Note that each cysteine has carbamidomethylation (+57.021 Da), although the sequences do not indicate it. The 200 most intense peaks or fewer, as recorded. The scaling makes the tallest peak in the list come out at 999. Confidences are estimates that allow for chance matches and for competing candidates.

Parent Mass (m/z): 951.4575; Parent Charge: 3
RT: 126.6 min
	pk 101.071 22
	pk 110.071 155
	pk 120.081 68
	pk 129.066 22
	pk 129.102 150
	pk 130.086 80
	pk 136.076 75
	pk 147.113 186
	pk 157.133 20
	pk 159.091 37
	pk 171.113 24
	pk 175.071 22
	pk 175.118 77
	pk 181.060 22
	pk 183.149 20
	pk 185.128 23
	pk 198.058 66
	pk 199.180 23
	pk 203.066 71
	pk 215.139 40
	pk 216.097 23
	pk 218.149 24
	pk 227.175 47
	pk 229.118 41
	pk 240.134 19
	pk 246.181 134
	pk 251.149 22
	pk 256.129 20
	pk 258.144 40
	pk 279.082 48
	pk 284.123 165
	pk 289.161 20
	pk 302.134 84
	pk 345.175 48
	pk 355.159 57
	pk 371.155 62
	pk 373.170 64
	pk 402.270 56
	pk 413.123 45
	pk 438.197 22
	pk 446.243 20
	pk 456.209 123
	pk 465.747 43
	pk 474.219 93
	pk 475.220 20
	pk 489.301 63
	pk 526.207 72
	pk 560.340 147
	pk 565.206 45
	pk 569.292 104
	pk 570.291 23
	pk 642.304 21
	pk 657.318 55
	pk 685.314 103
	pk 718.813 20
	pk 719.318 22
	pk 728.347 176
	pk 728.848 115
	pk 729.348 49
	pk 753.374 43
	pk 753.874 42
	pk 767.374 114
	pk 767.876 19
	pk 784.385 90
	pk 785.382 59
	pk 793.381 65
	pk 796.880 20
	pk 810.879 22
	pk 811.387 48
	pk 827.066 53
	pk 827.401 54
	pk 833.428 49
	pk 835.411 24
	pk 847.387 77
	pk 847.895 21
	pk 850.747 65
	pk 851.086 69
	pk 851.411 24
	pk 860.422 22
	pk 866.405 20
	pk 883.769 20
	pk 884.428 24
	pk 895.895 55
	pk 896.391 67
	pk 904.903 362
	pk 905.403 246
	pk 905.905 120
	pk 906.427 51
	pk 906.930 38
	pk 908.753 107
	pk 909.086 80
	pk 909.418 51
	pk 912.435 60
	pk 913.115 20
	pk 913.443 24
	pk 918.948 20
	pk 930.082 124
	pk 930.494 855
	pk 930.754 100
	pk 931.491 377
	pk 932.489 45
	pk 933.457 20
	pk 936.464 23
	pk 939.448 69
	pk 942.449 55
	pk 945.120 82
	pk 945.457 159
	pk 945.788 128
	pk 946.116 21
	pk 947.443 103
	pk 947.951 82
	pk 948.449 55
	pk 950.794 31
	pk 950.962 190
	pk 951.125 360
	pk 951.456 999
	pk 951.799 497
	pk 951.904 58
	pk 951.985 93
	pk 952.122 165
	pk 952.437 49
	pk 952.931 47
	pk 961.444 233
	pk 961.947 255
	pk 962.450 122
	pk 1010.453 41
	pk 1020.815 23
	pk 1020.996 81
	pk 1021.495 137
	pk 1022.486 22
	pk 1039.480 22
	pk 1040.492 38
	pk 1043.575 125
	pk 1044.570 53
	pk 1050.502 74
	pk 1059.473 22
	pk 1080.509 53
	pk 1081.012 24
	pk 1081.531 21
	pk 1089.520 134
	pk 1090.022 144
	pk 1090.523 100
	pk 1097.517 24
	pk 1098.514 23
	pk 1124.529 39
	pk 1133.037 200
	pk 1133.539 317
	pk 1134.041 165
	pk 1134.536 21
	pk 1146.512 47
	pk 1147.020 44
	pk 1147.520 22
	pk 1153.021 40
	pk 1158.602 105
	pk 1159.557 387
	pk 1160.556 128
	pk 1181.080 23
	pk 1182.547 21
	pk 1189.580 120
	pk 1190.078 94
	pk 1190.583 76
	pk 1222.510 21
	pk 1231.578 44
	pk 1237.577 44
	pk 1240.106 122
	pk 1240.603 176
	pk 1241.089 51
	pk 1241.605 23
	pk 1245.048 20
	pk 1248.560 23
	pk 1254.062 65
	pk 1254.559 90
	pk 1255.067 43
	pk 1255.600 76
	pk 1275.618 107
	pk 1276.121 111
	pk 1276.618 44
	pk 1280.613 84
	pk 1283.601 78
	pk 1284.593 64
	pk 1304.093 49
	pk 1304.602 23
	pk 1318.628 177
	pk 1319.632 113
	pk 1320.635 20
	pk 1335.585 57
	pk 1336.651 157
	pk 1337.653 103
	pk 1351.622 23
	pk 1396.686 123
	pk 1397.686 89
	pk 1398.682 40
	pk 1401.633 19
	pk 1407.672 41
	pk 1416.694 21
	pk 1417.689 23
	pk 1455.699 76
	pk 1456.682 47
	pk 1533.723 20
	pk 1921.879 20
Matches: none found

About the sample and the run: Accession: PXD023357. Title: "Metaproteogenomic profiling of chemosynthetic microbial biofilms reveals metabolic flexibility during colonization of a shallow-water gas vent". The sample: organism: microbial mat metagenome (Epsilon- and Gammaproteobacteria); material: filamentous microbial biofilm; setting: shallow-water marine gas vent, about 3 m depth; extract: total protein, Laemmli buffer and urea, in-gel trypsin digest; method: label-free nanoLC-MS/MS, C18, Q Exactive HF, data-dependent acquisition. The protease here was trypsin.